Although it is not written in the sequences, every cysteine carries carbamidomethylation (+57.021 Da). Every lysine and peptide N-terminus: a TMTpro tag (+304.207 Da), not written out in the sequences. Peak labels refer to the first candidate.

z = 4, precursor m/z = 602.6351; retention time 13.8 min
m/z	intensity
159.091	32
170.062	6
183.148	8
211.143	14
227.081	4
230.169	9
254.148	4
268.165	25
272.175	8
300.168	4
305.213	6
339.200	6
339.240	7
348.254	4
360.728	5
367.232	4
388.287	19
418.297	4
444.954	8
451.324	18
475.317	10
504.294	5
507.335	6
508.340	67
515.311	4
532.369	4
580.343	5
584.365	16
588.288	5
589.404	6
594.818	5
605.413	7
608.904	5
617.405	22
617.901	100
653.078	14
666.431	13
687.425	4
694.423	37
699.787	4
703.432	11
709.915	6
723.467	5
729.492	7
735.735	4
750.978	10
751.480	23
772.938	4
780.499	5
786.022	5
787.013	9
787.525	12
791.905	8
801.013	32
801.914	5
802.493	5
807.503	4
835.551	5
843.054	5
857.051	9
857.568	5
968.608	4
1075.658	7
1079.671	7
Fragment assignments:
imm(W): 159.091
PL-CO internal: 183.148
PL internal: 211.143
PLG internal: 268.165
IW-CO internal: 272.175
IW internal: 300.168
tag ion: 305.213
y3-NH3^2+: 339.200
PLGV internal: 367.232
y1: 451.324
b2: 475.317
y2: 508.340
b6-H2O^2+: 608.904
b6^2+: 617.901
b7^2+: 666.431
y3: 694.423
b4: 703.432
b9^2+: 751.480
b10^2+: 801.013
b5: 802.493
y4: 807.503
b11^2+: 857.568
Match: GLIDVKPLGVIWGK
Confidence in the match: 99%
Lower-ranked matches: -
Modifications: only the fixed ones; Molecular formula: C96[13C]21H194N20[15N]6O26; Precursor error: -3.0 ppm; Intensity explained: 60%; Cleavages seen: 10 of 13; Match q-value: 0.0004; Observed mass: 2406.511 Da; Order not shown by the fragments: G1-L2, I3-D4, L8-G9

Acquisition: This one is from Homo sapiens. Conditions of this sample: run type: fraction series; material: spinal cord tissue; extract: high-pH reversed-phase peptide fraction; fraction: 56. The digesting enzyme was trypsin. Instrument: Orbitrap Astral, HCD.